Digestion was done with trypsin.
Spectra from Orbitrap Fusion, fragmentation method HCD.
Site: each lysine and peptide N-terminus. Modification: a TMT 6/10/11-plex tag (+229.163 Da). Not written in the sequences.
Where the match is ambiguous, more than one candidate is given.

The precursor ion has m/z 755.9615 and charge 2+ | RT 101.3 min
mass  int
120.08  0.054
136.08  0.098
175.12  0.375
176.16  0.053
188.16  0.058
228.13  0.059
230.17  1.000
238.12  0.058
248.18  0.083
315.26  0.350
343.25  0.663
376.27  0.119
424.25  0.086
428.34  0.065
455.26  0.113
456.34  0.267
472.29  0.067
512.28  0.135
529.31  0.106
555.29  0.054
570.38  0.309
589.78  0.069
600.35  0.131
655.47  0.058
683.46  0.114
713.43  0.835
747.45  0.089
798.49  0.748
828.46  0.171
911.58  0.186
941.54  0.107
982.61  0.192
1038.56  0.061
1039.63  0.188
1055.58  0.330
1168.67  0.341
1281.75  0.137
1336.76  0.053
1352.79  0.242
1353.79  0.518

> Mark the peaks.
y1 175.12, y4 472.29, y5 529.31, y6 600.35, y7 713.43, y8 828.46, y9 941.54, y10 1055.58, y11 1168.67, b1 343.25, b2 456.34, b3 570.38, b4 683.46, b5 798.49, b6 911.58, b7 982.61, b8 1039.63, y4-NH3 455.26, y5-NH3 512.28, y10-NH3 1038.56, a1 315.26, a2 428.34, a4 655.47, p-NH3++ 747.45, int. IN 228.13, tag ion 230.17

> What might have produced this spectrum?
LINIDIAGPTVR 0.99

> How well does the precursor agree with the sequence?
Theoretical m/z = 755.9614, thus error = +0.2 ppm.

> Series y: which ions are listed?
y1, y4, y5, y6, y7, y8, y9, y10 and y11.

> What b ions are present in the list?
b1, b2, b3, b4, b5, b6, b7 and b8.

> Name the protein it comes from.
Probable serine hydrolase (kraken, O18391), residues 158 to 169.